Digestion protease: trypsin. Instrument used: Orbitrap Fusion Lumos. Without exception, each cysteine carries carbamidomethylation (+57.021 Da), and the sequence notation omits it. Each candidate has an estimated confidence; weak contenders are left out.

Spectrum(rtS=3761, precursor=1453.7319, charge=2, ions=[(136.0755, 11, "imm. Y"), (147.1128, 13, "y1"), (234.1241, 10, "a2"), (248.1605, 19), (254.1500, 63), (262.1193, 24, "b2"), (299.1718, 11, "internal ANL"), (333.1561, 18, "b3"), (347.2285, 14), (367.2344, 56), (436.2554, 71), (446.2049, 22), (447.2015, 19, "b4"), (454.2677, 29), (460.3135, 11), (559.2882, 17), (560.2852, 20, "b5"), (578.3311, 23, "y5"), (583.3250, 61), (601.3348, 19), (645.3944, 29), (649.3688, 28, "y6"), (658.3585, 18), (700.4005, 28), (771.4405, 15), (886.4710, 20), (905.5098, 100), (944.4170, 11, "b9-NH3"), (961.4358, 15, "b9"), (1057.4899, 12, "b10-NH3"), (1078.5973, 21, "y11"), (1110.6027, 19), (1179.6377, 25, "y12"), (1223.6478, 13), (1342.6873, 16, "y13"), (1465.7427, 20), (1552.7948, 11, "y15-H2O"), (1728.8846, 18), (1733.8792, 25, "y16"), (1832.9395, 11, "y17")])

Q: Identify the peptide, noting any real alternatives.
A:
  NFANLTGNELVYDLYTGTGTIANFVAK (prob. 99%)

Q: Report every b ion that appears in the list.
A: b2, b3, b4, b5 and b9.

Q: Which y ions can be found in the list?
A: y1, y5, y6, y11, y12, y13, y16 and y17.

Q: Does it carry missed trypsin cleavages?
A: It has none.